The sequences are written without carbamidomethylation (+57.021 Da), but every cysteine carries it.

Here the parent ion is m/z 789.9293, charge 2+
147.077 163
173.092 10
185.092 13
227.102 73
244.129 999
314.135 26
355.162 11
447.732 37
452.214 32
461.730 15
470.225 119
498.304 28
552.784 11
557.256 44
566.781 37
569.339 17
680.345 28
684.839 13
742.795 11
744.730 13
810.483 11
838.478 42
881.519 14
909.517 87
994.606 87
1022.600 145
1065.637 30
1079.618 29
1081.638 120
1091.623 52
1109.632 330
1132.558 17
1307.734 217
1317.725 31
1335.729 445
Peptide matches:
1. ELVRAPTAALSPEPQ (confidence 0.99)
Chemical formula: C69H115N19O23
Precursor error: +1.7 ppm
Explained intensity: 93%
Measured neutral mass: 1577.844 Da
Labelled peaks: y1 = 147.077, y2 = 244.129, y4 = 470.225, y5 = 557.256, b4 = 498.304, b5 = 569.339, b8 = 838.478, b9 = 909.517, b10 = 1022.600, b11 = 1109.632, b13 = 1335.729, y2-NH3 = 227.102, y3-H2O = 355.162, y4-H2O = 452.214, b11-H2O = 1091.623, b13-H2O = 1317.725, a8 = 810.483, a9 = 881.519, a10 = 994.606, a11 = 1081.638, a13 = 1307.734, internal TA = 173.092, internal SP = 185.092, internal SPE = 314.135

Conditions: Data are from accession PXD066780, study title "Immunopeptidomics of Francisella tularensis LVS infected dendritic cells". A protease was not used on the sample before the peptides were measured. Spectrometer: Q Exactive.